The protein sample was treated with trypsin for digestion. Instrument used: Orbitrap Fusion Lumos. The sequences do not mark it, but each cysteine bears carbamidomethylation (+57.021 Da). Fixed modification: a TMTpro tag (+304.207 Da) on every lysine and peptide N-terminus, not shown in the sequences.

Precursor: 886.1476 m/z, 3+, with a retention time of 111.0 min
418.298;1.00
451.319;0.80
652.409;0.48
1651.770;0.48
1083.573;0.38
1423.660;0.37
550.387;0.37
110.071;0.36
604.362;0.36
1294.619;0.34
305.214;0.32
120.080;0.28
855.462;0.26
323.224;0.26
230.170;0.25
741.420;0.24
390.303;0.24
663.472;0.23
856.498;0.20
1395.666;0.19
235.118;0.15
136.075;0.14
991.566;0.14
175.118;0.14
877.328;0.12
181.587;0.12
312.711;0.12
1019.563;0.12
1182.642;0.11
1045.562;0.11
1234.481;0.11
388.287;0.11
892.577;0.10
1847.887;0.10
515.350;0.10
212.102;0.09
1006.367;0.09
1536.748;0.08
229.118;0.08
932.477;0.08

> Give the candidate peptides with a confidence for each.
  IPHFGYCDEIDLTQLVK (99%)

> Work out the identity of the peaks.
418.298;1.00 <b1>
451.319;0.80 <y1>
652.409;0.48 <b3>
1651.770;0.48 <b11>
1083.573;0.38 <?>
1423.660;0.37 <b9>
550.387;0.37 <y2>
110.071;0.36 <imm. H>
604.362;0.36 <?>
1294.619;0.34 <b8>
305.214;0.32 <tag ion>
120.080;0.28 <imm. F>
855.462;0.26 <?>
323.224;0.26 <?>
230.170;0.25 <?>
741.420;0.24 <?>
390.303;0.24 <a1>
663.472;0.23 <y3>
856.498;0.20 <b5>
1395.666;0.19 <a9>
235.118;0.15 <PH internal>
136.075;0.14 <imm. Y>
991.566;0.14 <a6>
175.118;0.14 <?>
877.328;0.12 <?>
181.587;0.12 <?>
312.711;0.12 <?>
1019.563;0.12 <b6>
1182.642;0.11 <?>
1045.562;0.11 <?>
1234.481;0.11 <?>
388.287;0.11 <?>
892.577;0.10 <y5>
1847.887;0.10 <b13-H2O>
515.350;0.10 <b2>
212.102;0.09 <?>
1006.367;0.09 <?>
1536.748;0.08 <b10>
229.118;0.08 <ID internal>
932.477;0.08 <?>

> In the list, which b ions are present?
b1, b2, b3, b5, b6, b8, b9, b10 and b11.